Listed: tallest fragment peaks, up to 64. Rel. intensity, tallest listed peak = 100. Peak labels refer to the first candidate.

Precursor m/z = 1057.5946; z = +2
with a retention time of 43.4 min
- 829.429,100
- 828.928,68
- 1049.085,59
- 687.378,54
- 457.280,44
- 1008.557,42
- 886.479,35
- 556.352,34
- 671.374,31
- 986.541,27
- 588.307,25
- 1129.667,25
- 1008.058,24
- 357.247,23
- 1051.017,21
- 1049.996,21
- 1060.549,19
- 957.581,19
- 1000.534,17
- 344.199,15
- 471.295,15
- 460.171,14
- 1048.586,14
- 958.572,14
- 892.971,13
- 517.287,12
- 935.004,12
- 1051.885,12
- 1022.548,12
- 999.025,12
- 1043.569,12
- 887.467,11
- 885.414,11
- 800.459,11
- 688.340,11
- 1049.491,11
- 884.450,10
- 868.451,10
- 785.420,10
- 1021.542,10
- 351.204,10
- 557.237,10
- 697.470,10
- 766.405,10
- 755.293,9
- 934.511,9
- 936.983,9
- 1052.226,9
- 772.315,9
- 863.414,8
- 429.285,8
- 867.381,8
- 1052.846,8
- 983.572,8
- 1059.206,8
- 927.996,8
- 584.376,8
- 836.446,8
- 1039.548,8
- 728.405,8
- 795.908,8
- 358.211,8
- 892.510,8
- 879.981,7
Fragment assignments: 357.247 y(3) +PIK, 471.295 y(4) +N, 584.376 y(5) +L, 697.470 y(6) +L, 957.581 y(8) +PY, 1129.667 y(10) +AT, 1008.058 y(18)(2+), 344.199 b(3) +VPF, 457.280 b(4) +I, 556.352 b(5) +V, 671.374 b(6) +D, 785.420 b(7) +N, 886.479 b(8) +T, 868.451 b(8)-H2O, 1039.548 b(10)-NH3, 429.285 a(4), 1048.586 p-H2O(2+), 1049.085 p-NH3(2+), 1008.557 y(18)(2+) iso1
Best candidate: VPFIVDNTVATPYLLNPIK
ID confidence: 99%
Calculated mass: 2113.1823 Da
Mass error: -3.6 ppm
Explained intensity: 38%
Bonds covered: 13 of 18
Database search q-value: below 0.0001
Observed mass: 2113.175 Da
Order not fixed by the main ion series: P2-F3, A10-T11, P12-Y13, P17-K19
Further peaks fit a co-eluting peptide: DESQPNTLNMWIVADNLR (2+), giving 460.171 b(4), 687.378 y(6), 772.315 b(7), 986.541 y(8)

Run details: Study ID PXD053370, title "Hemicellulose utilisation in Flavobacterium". The sample originates from Flavobacterium sp. F52. Recorded for this sample: strain: DSM2064 (UW101); material: whole cells; medium: minimal A medium with xyloglucan. The protease here was trypsin. MS/MS acquired on Orbitrap Fusion.